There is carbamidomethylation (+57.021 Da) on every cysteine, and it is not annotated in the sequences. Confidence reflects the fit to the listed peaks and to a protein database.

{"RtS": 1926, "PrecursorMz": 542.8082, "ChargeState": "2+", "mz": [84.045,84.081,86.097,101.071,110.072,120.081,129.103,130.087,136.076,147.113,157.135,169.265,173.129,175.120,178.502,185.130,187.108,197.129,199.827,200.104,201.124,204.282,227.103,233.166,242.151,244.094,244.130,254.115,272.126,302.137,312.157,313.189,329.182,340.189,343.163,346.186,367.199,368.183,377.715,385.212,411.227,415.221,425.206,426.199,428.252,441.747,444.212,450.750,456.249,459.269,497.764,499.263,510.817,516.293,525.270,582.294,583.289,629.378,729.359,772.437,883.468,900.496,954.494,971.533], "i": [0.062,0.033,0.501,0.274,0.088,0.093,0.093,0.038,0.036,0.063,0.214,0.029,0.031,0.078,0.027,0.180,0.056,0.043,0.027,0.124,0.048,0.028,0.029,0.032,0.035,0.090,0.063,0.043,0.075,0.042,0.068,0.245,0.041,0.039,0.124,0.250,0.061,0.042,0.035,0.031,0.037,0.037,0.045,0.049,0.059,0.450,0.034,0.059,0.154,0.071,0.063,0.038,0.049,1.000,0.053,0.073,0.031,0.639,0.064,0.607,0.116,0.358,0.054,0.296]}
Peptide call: IAQE(me)IGLGNR (good)
Mods: methylation on E4; Molecular formula: C46H81N15O15; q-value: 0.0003; Precursor neutral mass: 1083.602 Da; Stretches of unproven order: G8-N9
Marked peaks: 84.05 [imm. Q-17]; 86.10 [imm. L/I]; 101.07 [imm. Q]; 157.14 [a2]; 175.12 [y1]; 185.13 [b2]; 200.10 [internal AQ]; 244.13 [internal QE(me)-28]; 254.12 [internal QE(me)-18]; 272.13 [internal QE(me)]; 313.19 [b3]; 343.16 [internal AQE(me)]; 346.19 [y3]; 367.20 [internal QE(me)I-18]; 377.72 [y7-18^2]; 385.21 [internal QE(me)I]; 428.25 [a4]; 441.75 [y8-18^2]; 450.75 [y8^2]; 456.25 [b4]; 459.27 [y4]; 499.26 [y5-17]; 516.29 [y5]; 629.38 [y6]; 772.44 [y7]; 883.47 [y8-17]; 900.50 [y8]; 971.53 [y9]

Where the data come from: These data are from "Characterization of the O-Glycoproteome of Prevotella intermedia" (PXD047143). In terms of species, the sample is from Prevotella intermedia ATCC 25611 = DSM 20706. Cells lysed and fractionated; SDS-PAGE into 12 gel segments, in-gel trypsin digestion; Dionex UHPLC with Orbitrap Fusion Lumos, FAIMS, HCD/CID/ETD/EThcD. The digest was prepared with trypsin. Source instrument: Orbitrap Fusion Lumos.